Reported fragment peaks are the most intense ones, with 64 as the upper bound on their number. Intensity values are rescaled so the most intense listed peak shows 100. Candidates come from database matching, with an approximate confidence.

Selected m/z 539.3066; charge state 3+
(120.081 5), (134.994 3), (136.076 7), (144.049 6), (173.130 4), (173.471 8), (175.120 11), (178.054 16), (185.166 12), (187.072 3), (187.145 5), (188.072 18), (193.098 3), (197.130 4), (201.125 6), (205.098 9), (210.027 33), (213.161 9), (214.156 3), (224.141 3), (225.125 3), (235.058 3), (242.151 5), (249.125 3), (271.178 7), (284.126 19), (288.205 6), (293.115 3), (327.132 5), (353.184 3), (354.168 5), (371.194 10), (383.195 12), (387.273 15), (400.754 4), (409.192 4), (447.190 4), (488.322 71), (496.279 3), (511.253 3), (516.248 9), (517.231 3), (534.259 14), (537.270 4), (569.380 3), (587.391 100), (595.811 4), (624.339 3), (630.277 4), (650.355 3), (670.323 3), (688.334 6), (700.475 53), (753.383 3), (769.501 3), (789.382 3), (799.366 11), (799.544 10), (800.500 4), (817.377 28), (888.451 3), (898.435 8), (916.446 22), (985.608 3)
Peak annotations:
imm. Y	136.08
int. VT-CO	173.13
y1	175.12
int. VI-CO	185.17
int. GE	187.07
int. VT	201.13
int. VI	213.16
a2	214.16
b2-H2O	224.14
b2-NH3	225.13
b2	242.15
y2-NH3	271.18
int. PGE	284.13
y2	288.21
int. EY	293.12
b3-H2O	353.18
b3-NH3	354.17
b3	371.19
int. PGEV	383.20
y3	387.27
int. EYPG	447.19
y4	488.32
int. PGEVI	496.28
b4-H2O	516.25
b4-NH3	517.23
b4	534.26
y5-H2O	569.38
y5	587.39
b6-H2O	670.32
b6	688.33
y6	700.48
a7	789.38
b7-H2O	799.37
y7	799.54
b7	817.38
a8	888.45
b8-H2O	898.44
b8	916.45
y9	985.61
Candidates, best first:
- QLEYPGEVIVTVIR: very strong
Modifications: none; Molecular formula: C74H122N18O22; Source protein: Ribonuclease Y (rny, Q1PVG9); Precursor neutral mass: 1614.898 Da; Residues the ladder does not order: Q1-L2

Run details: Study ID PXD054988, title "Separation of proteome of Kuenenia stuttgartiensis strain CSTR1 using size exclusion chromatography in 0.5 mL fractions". Sample species: Candidatus Kuenenia stuttgartensis. Sample details: run type: fraction series; strain: CSTR1; material: cell extract; extract: size exclusion fraction F3 (0.5 mL); fraction: F3. The sample was digested using trypsin. Peptides were fragmented with HCD and the spectra were recorded on Orbitrap Fusion.